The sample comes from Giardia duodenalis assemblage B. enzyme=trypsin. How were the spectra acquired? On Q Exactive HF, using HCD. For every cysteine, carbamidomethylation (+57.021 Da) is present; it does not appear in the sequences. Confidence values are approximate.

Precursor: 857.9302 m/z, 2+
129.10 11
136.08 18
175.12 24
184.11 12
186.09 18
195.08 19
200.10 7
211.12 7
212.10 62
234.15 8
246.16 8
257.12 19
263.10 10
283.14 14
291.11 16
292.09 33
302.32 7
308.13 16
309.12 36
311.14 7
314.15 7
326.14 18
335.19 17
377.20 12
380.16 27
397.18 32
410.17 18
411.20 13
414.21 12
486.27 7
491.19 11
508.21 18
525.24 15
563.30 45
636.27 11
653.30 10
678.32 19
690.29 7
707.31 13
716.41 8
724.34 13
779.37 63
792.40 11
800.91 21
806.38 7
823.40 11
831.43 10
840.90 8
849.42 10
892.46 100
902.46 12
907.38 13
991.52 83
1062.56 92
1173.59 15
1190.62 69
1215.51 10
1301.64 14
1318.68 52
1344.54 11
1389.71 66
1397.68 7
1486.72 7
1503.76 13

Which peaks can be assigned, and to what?
175.12: y1
246.16: y2
377.20: y3
563.30: y5
678.32: y6
779.37: y7
892.46: y8
991.52: y9
1062.56: y10
1190.62: y11
1318.68: y12
1389.71: y13
1503.76: y14
800.91: y15++
212.10: b2
326.14: b3
397.18: b4
525.24: b5
653.30: b6
724.34: b7
823.40: b8
1173.59: y11-NH3
1301.64: y12-NH3
1486.72: y14-NH3
792.40: y15-NH3++
195.08: b2-NH3
308.13: b3-H2O
309.12: b3-NH3
380.16: b4-NH3
508.21: b5-NH3
636.27: b6-NH3
707.31: b7-NH3
806.38: b8-NH3
184.11: a2
849.42: precursor-NH3++
186.09: int NA
200.10: int AQ
257.12: int QQ
283.14: int PNA
314.15: int NAQ
411.20: int PNAQ

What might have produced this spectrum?
NPNAQQAVITDSVMAR
Probability correct: 0.99
Also possible: none found